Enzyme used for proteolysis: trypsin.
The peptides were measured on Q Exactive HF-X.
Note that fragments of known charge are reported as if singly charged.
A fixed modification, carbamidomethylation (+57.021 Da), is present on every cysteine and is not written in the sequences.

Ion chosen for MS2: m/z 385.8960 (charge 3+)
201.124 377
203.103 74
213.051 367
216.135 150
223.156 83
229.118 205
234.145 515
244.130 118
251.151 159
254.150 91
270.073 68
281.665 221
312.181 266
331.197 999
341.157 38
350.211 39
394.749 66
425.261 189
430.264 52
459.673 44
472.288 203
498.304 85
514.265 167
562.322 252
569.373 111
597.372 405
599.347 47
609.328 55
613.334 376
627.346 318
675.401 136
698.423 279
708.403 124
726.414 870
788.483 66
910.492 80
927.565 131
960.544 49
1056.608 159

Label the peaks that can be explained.
  234.145 y2
  331.197 y3
  430.264 y4
  927.565 y8
  1056.608 y9
  229.118 b2
  498.304 b4
  613.334 b5
  726.414 b6
  216.135 y2-H2O
  708.403 b6-H2O
  201.124 a2
  698.423 a6
  514.265 internal-ELRD

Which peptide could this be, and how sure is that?
VELRDIVPSK, secure, 99%

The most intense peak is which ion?
The ion at m/z 331.197 is y3, corresponding to the last 3 residues (PSK), charge 1+.

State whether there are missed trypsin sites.
Yes, 1: after R4.

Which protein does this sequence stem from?
SPFH/Band 7/PHB domain protein (L3556_01390, A0ABT6EUS1, Candidatus Synechococcus), residues 159 to 168.